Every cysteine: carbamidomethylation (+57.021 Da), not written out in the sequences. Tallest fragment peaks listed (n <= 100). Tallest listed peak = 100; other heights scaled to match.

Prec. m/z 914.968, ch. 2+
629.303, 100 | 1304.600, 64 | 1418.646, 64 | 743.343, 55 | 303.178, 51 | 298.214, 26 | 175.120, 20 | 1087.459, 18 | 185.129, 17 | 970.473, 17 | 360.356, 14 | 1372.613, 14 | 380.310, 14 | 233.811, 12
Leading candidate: LAILNGNYNLNPNDQR (0.99)
Matched intensity: 85% | Bond coverage: 9 of 15
Explained peaks:
ion	m/z
y1	175.120
y2	303.178
y5	629.303
y6	743.343
y8	970.473
y11	1304.600
y12	1418.646
b2	185.129
b3	298.214

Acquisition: Organisms in this study: Spodoptera frugiperda and Trichoplusia ni. Experimental condition: strain: High Five; material: cells; extract: tryptic peptides, high pH reversed-phase prefractionated; method: MaxQuant Andromeda peak list, HCD FTMS. The protease here was trypsin. The peak lists were processed by MaxQuant, which moves fragments of known charge to their 1+ m/z.